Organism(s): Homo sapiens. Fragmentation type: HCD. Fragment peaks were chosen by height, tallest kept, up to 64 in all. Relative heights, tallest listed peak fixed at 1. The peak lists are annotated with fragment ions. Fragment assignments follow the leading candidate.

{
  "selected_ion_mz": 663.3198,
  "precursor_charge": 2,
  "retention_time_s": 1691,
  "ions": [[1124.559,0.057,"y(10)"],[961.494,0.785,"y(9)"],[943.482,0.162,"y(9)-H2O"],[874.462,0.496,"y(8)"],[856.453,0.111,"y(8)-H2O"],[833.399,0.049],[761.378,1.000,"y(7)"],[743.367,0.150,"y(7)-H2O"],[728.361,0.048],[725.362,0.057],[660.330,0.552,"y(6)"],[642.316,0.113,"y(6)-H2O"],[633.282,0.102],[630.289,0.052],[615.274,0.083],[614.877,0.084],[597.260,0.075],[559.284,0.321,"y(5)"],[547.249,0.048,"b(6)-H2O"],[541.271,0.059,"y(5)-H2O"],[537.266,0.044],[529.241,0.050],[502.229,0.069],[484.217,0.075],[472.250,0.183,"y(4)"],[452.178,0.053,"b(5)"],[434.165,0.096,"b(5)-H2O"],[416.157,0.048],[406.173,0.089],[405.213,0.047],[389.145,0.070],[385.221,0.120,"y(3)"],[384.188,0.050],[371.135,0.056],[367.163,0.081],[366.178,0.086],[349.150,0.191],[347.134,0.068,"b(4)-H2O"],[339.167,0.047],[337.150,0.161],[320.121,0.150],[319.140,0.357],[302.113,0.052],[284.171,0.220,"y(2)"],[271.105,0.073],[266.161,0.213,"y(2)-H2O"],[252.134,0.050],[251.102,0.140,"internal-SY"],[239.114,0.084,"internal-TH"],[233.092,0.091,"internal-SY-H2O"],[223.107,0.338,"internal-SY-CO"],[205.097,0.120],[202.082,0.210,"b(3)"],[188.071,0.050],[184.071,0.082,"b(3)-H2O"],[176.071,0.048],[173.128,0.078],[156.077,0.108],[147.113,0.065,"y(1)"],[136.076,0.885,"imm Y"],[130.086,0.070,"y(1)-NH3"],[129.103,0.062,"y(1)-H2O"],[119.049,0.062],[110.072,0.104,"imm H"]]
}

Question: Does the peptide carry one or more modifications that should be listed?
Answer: No, nothing to report.

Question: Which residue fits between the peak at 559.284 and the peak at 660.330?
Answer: The gap comes to 101.046. The residue that fits is threonine (T), residue mass 101.048.

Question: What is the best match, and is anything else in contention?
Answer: GGSYSLTTSSTHK
P(correct): 99%